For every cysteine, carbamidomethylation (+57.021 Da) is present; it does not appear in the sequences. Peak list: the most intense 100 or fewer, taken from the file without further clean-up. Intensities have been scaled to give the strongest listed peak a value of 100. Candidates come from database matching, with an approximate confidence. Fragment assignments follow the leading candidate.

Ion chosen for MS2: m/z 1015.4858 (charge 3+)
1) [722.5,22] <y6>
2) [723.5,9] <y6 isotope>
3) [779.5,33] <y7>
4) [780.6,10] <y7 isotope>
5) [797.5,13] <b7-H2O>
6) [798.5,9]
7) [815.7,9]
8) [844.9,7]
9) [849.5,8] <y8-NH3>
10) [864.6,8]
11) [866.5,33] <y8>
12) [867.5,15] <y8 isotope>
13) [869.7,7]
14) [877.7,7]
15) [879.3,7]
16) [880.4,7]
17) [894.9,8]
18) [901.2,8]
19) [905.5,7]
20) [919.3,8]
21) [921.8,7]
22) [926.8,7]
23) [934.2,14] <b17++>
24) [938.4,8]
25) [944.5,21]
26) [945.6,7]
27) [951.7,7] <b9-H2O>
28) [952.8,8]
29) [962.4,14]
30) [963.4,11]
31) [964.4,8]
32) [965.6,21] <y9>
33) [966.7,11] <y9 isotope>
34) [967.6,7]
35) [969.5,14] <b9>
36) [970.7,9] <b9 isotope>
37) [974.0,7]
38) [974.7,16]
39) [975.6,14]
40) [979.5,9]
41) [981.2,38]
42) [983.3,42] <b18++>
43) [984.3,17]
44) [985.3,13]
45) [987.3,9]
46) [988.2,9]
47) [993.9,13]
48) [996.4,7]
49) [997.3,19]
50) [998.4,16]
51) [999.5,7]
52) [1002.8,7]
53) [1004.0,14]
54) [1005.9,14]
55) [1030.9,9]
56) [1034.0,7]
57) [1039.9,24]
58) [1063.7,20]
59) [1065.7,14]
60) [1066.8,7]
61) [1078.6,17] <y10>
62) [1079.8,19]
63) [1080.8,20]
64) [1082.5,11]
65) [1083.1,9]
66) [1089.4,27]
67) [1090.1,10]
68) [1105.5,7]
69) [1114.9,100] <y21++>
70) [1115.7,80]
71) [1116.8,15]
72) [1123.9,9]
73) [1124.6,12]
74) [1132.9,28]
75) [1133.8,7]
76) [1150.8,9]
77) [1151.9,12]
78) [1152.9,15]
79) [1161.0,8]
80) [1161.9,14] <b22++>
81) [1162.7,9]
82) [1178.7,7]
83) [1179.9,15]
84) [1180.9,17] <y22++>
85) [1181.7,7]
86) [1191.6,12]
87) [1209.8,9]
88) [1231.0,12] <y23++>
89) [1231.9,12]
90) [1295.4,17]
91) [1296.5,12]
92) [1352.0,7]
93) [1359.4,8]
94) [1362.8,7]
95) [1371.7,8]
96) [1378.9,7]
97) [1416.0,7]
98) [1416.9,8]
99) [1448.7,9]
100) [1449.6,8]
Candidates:
- VIIQETMPGPDHQ(+0.98)GDSCVLVSGPPSFM(+15.99)K as its M+1 isotope (confidence 0.65)
- VIIQETMPGPDHQGDSCVLVSGPPSFM(+15.99)K as its M+2 isotope (confidence 0.20)
From protein: cytochrome-b5 reductase (LINJ_22_0590, A4HZV5); Location: 227-254; Protein's organism: Leishmania infantum; Precursor neutral mass: 3043.436 Da (M+1 peak)

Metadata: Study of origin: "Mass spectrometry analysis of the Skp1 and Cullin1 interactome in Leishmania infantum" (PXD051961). The sample was prepared from Leishmania infantum. Conditions of this sample: material: promastigote cells; genotype: parental Cas9 T7 (untagged control); treatment: anti-myc pull-down, no bait (control); extract: anti-myc immunoprecipitate, on-bead tryptic digest. Peptides were produced with trypsin as the protease. Spectra from LTQ Orbitrap Velos, fragmentation method CID. Fragment m/z values are accurate only to about 0.5.